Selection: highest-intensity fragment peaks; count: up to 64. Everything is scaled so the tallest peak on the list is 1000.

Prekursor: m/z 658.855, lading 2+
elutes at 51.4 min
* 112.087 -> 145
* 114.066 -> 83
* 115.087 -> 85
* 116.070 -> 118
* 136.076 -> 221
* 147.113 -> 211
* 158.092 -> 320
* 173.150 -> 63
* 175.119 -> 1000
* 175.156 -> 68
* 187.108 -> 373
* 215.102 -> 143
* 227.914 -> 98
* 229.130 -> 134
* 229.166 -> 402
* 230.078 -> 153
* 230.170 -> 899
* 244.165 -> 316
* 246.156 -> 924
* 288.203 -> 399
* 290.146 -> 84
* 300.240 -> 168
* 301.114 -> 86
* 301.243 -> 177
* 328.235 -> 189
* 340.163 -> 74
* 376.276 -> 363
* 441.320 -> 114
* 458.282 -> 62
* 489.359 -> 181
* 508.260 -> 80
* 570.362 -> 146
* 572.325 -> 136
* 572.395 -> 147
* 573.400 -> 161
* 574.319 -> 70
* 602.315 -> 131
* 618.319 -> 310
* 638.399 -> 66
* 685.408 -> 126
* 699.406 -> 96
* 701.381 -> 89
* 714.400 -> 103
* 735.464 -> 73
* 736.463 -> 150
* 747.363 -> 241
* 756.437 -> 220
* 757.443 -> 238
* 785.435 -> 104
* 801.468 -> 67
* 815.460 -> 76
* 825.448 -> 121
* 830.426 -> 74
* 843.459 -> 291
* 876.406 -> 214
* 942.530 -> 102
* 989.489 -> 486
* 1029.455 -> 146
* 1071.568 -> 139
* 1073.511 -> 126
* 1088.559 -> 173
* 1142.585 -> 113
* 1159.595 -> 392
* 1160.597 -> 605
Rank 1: [+229.1629]-LNQEALEDR
Reliability: 0.90
Chemical formula: C52[13C]4H94N15[15N]O20 | Calculated monoisotopic mass: 1315.6935 Da | Intensity explained: 22% | Bond coverage: 4 of 8 | From protein: M-phase phosphoprotein 9 (MPHOSPH9, Q99550) | Neutral mass: 1315.695 Da
Fragment matches:
mz,ion
112.09,immonium R-NH3
158.09,y1-NH3+
175.12,y1+
230.17,tag ion
290.15,y2+
714.40,b4+
757.44,a5+
785.44,b5+
1142.59,b8+

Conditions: The sample comes from Homo sapiens. The sample: strain: HEK293; material: cell lysate; treatment: anti-myc co-immunoprecipitation (PMP22 bait); extract: anti-myc immunoprecipitate; method: TMT 6-plex, MudPIT LC-MS/MS. Cleavage enzyme: trypsin. Method used for fragmentation: HCD.